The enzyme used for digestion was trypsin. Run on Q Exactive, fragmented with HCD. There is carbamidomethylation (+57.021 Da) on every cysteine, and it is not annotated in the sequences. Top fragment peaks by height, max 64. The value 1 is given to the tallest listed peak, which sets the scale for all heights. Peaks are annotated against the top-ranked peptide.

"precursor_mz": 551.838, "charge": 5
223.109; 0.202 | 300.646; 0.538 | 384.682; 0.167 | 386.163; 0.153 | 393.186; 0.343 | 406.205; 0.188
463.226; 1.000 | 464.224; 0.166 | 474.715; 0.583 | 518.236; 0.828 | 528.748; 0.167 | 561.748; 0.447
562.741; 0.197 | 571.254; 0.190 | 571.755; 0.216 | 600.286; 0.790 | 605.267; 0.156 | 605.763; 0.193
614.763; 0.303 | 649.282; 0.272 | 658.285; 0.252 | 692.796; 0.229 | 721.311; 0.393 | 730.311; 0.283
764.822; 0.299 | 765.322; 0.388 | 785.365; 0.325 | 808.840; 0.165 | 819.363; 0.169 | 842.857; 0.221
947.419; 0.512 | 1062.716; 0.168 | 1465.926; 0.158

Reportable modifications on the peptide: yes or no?
No modification to report.

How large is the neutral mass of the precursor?
2754.154 Da, the result of (m/z minus 1.00728) times 5.

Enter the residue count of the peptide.
A total of 28 residues.

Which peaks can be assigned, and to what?
406.205 [y4] | 463.226 [y5] | 600.286 [y6] | 300.646 [y6++] | 785.365 [y8] | 393.186 [y8++] | 474.715 [y9++] | 518.236 [y10++] | 561.748 [y11++] | 605.267 [y12++] | 819.363 [b8] | 947.419 [b9] | 571.254 [b11++] | 614.763 [b12++] | 658.285 [b13++] | 730.311 [b15++] | 223.109 [y5-H2O++] | 562.741 [b11-NH3++] | 605.763 [b12-H2O++] | 649.282 [b13-H2O++] | 692.796 [b14-H2O++] | 721.311 [b15-H2O++] | 764.822 [b16-H2O++] | 765.322 [b16-NH3++] | 571.755 [b11++ M+1]

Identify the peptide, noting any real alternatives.
SGQSSRSEQHGSSSGSSSSYGQHGSGSR
Assignment confidence: confident, 99%